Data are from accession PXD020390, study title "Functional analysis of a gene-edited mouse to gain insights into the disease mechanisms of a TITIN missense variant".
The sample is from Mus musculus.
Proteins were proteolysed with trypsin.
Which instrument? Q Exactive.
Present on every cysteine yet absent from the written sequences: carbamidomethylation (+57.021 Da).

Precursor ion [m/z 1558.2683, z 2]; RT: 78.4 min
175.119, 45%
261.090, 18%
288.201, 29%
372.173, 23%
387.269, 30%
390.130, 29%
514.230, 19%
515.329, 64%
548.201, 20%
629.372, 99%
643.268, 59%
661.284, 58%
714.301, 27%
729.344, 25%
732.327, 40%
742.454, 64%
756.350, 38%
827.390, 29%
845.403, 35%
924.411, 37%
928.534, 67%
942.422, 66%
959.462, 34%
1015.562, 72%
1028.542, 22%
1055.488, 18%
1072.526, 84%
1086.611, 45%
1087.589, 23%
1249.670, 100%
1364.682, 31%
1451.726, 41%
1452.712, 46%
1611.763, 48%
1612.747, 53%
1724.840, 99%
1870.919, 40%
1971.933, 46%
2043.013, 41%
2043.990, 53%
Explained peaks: 175.119 is y1 | 261.090 is internal-ME | 288.201 is y2 | 372.173 is internal-EEL | 387.269 is y3 | 390.130 is internal-MEE | 514.230 is b5-H2O | 515.329 is y5 | 629.372 is y6 | 643.268 is b6-H2O | 661.284 is b6 | 742.454 is y7 | 756.350 is b7-H2O | 827.390 is b8-H2O | 845.403 is b8 | 928.534 is y8 | 942.422 is b9-NH3 | 959.462 is b9 | 1015.562 is y9 | 1055.488 is b10-NH3 | 1072.526 is b10 | 1086.611 is y10 | 1249.670 is y11 | 1364.682 is y12 | 1451.726 is y13 | 1611.763 is y14 | 1724.840 is y15 | 2043.990 is y18
Ranked matches:
1. LGTMEELANLATFLCSDYASWINGAVIR - very high
Mods: only the fixed ones; Elemental formula: C138H215N35O43S2; Calculated mass: 3114.5154 Da; Precursor error: +2.1 ppm; Cleavages seen: 18 of 27; Taxon: Mus musculus; Measured neutral mass: 3114.522 Da; Order taken from the database: L1-E6, L7-A8, A11-F13, G24-A25